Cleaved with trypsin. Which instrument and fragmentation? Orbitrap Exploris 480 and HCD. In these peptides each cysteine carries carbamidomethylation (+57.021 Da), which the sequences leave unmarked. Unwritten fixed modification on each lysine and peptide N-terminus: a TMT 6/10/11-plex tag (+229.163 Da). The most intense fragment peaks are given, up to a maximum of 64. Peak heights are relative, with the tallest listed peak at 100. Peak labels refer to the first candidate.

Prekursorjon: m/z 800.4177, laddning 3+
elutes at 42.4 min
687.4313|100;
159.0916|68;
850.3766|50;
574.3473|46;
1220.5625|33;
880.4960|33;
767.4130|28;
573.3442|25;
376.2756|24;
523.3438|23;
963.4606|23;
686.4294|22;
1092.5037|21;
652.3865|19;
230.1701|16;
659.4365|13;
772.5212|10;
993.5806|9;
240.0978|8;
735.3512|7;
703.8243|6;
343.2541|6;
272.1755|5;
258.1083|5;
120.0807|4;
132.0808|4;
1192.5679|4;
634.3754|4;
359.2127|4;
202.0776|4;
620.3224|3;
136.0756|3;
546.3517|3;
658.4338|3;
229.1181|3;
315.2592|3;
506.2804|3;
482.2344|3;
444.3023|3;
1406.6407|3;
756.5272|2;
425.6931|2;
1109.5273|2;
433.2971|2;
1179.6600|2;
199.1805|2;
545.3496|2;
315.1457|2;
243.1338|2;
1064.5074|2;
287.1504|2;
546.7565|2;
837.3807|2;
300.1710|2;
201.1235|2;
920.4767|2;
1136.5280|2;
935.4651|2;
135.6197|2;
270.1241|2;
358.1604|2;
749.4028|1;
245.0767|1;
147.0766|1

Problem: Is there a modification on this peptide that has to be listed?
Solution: None to report.

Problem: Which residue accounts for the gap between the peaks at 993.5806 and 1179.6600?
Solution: The gap equals 186.0794 and corresponds to tryptophan (W), which has a residue mass of 186.0793.

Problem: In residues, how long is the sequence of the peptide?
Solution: Its length is 15 residues.

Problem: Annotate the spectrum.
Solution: y1 +K at 376.2756; y2 +F at 523.3438; y3 +E at 652.3865; y4 +D at 767.4130; y5 +L at 880.4960; y6 +I at 993.5806; y7 +W at 1179.6600; b1 +E at 359.2127; b2 +F at 506.2804; b3 +N at 620.3224; b4 +D at 735.3512; b5 +D at 850.3766; b6 +I at 963.4606; b7 +E at 1092.5037; b8 +Q at 1220.5625; b9 +W at 1406.6407; y3-H2O at 634.3754; y4-H2O at 749.4028; a6 at 935.4651; a7 at 1064.5074; a8 at 1192.5679; internal-DI-CO at 201.1235; internal-DI at 229.1181; internal-EQ-H2O at 240.0978; internal-IE at 243.1338; internal-DE at 245.0767; internal-EQ at 258.1083; internal-WI-CO at 272.1755; internal-QW-CO at 287.1504; internal-WI at 300.1710; internal-QW at 315.1457; internal-DIE at 358.1604; immonium F at 120.0807; immonium W at 159.0916; cleaved tag at 230.1701

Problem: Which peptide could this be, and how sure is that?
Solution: EFNDDIEQWILDEFK
ID confidence: probable

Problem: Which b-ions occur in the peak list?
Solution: b1, b2, b3, b4, b5, b6, b7, b8 and b9.

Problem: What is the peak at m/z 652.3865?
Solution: For m/z 652.3865, the assignment is y3: the last 3 residues (EFK), charge 1+.